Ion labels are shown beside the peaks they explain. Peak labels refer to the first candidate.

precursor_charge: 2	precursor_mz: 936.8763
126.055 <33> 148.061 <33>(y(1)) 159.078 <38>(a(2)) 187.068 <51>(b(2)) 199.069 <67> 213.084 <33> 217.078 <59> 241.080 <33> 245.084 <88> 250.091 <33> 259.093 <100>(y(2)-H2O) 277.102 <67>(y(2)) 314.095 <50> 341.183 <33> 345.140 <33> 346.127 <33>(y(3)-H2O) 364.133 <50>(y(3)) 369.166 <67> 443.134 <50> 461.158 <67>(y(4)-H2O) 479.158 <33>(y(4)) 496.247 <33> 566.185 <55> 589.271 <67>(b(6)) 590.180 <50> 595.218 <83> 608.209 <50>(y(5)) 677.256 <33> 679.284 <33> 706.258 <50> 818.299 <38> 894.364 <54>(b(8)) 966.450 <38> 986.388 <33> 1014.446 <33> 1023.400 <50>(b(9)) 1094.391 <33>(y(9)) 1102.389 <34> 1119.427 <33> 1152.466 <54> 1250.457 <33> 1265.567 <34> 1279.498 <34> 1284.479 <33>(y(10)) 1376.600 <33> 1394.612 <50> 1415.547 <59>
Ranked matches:
#1 DAISAMW[Trp->Kynurenin]DELEEDSEE [0.90]
Modifications: oxidation to kynurenine on W7; Calculated monoisotopic mass: 1871.7255 Da; Precursor error: +6.7 ppm; Matched intensity: 35%; Cleavages seen: 10 of 15; Species: Escherichia coli; Precursor neutral mass: 1871.738 Da; Order not shown by the fragments: D1-A2, I3-M6, L10-E11

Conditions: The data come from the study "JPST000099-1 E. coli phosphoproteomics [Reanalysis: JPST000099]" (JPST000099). The material is from Escherichia coli. Sample details: extract: phosphopeptide enrichment. Protease for the digest: trypsin. Instrument = TripleTOF 5600.